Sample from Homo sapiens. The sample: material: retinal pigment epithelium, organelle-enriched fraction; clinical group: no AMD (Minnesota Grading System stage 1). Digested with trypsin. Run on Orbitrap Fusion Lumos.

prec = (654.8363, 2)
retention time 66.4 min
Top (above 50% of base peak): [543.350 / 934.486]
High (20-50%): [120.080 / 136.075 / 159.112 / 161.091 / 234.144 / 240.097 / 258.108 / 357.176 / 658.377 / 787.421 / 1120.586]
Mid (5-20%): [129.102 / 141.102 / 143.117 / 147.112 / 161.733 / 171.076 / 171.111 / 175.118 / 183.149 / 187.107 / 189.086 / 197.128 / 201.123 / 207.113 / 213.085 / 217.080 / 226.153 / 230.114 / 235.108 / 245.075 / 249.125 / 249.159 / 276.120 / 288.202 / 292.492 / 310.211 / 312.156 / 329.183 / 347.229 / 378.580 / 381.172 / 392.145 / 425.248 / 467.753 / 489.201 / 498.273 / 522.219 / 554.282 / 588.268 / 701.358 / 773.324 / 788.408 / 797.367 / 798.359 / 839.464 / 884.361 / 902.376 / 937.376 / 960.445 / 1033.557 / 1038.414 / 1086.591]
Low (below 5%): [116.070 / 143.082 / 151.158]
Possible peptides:
#1 TSSVFEDPVISK, probability 99%
Elemental formula: C58H93N13O21 | Mass error: -2.2 ppm | Matched intensity: 62% | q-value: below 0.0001 | Protein match: Small ribosomal subunit protein uS7m (MRPS7, Q9Y2R9) | Position in protein: 82-93 | Observed mass: 1307.658 Da | Stretches of unproven order: T1-S2, P8-V9
Labelled peaks:
934.486  y8
543.350  y5
258.108  b3-H2O
1120.586  y10
234.144  y2
159.112  internal SV-CO
161.091  a2
787.421  y7
357.176  b4-H2O
120.080  imm(F)
658.377  y6
347.229  y3
1033.557  y9
171.076  b2-H2O
189.086  b2
147.112  y1
129.102  y1-H2O
310.211  internal PVI
392.145  internal FED
187.107  internal SV
201.123  internal IS
197.128  internal PV
245.075  internal ED
312.156  internal DPV
467.753  y8++
217.080  internal ED-CO
489.201  internal FEDP
276.120  b3